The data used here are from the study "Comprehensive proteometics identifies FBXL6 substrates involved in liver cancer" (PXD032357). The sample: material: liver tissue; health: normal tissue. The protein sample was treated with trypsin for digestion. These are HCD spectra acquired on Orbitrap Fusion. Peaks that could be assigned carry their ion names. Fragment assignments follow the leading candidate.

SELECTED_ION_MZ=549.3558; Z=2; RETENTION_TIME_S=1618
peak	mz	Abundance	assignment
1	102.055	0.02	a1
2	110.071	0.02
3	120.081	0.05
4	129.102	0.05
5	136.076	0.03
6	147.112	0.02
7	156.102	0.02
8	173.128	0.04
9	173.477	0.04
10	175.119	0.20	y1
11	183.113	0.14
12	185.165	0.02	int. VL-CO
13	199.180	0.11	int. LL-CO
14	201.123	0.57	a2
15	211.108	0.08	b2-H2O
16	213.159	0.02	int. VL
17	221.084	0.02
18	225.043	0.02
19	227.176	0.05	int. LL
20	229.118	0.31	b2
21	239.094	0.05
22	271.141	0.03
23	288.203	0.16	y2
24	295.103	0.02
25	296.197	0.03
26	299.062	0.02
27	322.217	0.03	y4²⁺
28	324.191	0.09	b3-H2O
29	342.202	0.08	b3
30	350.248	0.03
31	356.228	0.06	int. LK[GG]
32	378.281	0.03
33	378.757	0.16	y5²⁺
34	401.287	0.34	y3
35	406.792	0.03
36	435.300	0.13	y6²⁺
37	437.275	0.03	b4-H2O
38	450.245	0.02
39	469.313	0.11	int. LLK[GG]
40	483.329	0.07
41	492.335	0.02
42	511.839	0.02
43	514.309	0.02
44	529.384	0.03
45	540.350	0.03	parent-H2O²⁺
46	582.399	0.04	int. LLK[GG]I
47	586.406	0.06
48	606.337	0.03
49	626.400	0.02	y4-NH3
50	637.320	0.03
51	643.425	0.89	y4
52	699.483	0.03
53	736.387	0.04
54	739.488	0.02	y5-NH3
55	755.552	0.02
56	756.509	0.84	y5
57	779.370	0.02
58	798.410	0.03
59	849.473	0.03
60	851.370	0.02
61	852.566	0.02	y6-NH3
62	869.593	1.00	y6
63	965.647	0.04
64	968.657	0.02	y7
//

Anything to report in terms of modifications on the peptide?
Yes, it has a diglycine remnant of ubiquitin on K5.

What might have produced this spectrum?
EVLLK[GG]ILR
Estimated confidence: 0.99

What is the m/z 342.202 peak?
The peak at m/z 342.202 is assigned to b3, which represents the first 3 residues (EVL), charge 1+.

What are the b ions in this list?
b2 and b3.